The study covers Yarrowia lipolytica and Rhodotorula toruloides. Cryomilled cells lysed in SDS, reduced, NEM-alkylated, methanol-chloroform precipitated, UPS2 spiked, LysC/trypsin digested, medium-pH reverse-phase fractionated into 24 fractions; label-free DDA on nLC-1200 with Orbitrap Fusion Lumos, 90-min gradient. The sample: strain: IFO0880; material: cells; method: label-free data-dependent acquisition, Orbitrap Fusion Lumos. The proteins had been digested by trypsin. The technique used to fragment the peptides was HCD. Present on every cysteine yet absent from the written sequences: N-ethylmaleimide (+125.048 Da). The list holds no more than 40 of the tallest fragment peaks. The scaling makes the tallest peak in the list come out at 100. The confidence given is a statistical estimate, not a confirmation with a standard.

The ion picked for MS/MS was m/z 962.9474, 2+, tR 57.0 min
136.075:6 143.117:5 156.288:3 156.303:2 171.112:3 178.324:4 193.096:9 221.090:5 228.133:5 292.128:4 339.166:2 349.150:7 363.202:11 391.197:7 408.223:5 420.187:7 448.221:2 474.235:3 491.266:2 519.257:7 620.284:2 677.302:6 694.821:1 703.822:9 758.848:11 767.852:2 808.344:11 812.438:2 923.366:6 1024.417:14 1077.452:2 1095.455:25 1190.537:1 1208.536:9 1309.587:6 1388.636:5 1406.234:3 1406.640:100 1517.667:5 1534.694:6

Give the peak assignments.
136.075,imm. Y
143.117,a2
171.112,b2
193.096,int(GY-CO)
221.090,int(GY)
228.133,b3
292.128,int(YQ)
349.150,int(GYQ)
363.202,a4
391.197,b4
448.221,int(VGYQ)
519.257,b5
620.284,y5
677.302,y6
694.821,y13-H2O++
703.822,y13++
758.848,y14-H2O++
767.852,y14++
808.344,y7
923.366,y8
1024.417,y9
1077.452,y10-H2O
1095.455,y10
1190.537,y11-H2O
1208.536,y11
1309.587,y12
1388.636,y13-H2O
1406.640,y13
1517.667,y14-NH3
1534.694,y14

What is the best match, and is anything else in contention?
AVGYQPTLATDMGGMQER, 99%

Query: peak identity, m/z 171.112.
The peak at m/z 171.112 belongs to b2, i.e. the first 2 residues (AV), charge 1+.

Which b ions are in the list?
b2, b3, b4 and b5.